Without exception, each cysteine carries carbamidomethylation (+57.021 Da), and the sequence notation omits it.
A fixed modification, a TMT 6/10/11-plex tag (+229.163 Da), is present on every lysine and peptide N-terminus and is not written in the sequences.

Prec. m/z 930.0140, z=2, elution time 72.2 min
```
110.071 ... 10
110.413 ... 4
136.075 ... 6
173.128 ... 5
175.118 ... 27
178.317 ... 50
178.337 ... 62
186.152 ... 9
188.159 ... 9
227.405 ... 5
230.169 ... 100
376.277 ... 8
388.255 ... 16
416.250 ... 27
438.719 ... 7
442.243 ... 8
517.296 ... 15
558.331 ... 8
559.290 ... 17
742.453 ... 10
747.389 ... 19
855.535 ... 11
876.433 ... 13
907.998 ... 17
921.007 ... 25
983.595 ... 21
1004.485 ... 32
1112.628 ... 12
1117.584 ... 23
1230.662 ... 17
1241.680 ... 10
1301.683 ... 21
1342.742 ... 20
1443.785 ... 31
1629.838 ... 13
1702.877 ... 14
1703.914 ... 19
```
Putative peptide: WTTEEQLLAVQGVR 0.99
PTMs: only the fixed ones | Error: -0.9 ppm | Explained intensity: 64% | Bond coverage: 10 of 13 | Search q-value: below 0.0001 | Protein match: REST corepressor 3 (RCOR3, Q9P2K3) | Taxon: Homo sapiens | Measured neutral mass: 1858.013 Da
Fragment assignments:
175.118 y1
230.169 cleaved tag
388.255 a1
416.250 b1
442.243 y4-NH3
517.296 b2
558.331 y5
742.453 y7
747.389 b4
855.535 y8
876.433 b5
921.007 precursor-H2O++
983.595 y9
1004.485 b6
1112.628 y10
1117.584 b7
1230.662 b8
1241.680 y11
1301.683 b9
1342.742 y12
1443.785 y13

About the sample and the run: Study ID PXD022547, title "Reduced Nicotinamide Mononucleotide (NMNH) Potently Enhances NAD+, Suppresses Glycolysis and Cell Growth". Sample species: Homo sapiens. Protease for the digest: trypsin. MS2 spectra: HCD, acquired on Orbitrap Fusion Lumos.